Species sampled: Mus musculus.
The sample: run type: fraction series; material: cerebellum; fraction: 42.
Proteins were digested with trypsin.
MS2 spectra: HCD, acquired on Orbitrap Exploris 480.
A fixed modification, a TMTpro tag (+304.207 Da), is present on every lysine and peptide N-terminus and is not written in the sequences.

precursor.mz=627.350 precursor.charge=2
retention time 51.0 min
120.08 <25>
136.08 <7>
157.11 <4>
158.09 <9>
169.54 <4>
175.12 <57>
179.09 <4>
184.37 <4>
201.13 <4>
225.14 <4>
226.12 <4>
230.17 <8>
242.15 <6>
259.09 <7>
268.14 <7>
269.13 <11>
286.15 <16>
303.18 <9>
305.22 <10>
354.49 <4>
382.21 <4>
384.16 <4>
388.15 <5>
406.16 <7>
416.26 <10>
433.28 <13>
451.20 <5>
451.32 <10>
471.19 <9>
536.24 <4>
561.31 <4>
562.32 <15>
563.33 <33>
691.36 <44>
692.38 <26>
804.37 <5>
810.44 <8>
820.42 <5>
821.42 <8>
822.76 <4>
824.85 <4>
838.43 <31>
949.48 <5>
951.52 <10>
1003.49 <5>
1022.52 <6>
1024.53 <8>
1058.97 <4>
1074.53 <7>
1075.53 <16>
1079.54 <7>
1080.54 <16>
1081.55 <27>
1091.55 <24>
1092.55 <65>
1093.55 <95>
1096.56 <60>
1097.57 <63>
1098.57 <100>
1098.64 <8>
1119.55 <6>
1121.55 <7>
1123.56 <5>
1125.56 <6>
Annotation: 175.12 y1, 691.36 b3, 563.33 y4, 838.43 b4, 692.38 y5, 120.08 imm. F, 286.15 y2-17, 562.32 b2, 433.28 b1, 951.52 b5, 416.26 y3, 305.22 cleaved tag, 158.09 y1-17, 303.18 y2, 810.44 a4, 821.42 y6, 406.16 internal-EEF, 388.15 internal-EEF-18, 820.42 b4-18, 157.11 y1-18
Proposed peptide: QEEFLQR, 0.99
Modified residues: only the fixed ones; Formula: C49[13C]7H89N13[15N]2O17; Share of listed intensity explained: 34%